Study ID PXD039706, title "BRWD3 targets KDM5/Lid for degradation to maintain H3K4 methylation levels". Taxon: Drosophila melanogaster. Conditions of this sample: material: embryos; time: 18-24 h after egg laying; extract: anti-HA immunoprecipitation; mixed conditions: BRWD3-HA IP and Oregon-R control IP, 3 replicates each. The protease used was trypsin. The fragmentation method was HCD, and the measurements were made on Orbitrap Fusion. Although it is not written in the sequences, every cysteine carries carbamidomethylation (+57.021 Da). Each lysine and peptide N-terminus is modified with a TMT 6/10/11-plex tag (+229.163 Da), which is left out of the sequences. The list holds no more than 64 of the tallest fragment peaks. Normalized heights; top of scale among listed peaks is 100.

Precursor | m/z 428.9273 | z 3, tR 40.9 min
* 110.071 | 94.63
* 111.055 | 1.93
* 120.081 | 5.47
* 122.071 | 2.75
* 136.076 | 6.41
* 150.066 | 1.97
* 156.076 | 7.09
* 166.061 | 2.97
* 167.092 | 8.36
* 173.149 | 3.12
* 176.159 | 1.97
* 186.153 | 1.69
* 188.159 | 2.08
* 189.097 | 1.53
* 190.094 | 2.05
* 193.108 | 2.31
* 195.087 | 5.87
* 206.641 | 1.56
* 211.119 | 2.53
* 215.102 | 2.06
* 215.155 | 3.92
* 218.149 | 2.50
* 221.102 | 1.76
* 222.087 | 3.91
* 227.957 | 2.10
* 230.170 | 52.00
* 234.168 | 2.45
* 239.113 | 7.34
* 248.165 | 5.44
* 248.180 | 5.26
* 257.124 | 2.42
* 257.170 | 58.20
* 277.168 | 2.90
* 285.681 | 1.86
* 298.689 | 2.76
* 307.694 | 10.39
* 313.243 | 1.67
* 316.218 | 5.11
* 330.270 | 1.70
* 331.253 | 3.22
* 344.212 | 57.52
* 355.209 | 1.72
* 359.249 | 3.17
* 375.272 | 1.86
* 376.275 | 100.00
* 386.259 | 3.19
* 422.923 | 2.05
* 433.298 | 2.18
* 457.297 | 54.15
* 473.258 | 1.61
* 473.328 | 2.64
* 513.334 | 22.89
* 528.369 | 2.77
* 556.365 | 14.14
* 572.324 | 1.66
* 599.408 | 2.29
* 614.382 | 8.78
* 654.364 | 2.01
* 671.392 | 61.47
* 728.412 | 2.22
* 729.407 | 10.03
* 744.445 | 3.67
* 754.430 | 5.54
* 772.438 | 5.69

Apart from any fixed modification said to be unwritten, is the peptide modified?
No modifications to list.

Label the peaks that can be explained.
[(376.275, "y1 +K"), (513.334, "y2 +H"), (257.170, "y2^2+"), (614.382, "y3 +T"), (307.694, "y3^2+"), (729.407, "y4 +D"), (344.212, "b1 +N"), (457.297, "b2 +I"), (556.365, "b3 +V"), (671.392, "b4 +D"), (772.438, "b5 +T"), (359.249, "y1-NH3"), (298.689, "y3-H2O^2+"), (654.364, "b4-NH3"), (754.430, "b5-H2O"), (316.218, "a1"), (528.369, "a3"), (744.445, "a5"), (422.923, "precursor-H2O^3+"), (211.119, "internal TH-CO"), (215.102, "internal VD"), (221.102, "internal TH-H2O"), (239.113, "internal TH"), (110.071, "H immonium"), (230.170, "whole tag")]

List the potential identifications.
NIVDTHK
Assignment confidence: confident

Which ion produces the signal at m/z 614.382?
m/z 614.382 corresponds to y3, i.e. the last 3 residues (THK), charge 1+.

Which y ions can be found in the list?
y1, y2, y3 and y4.

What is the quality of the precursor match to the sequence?
We calculate m/z 428.9274, so the error is -0.2 ppm.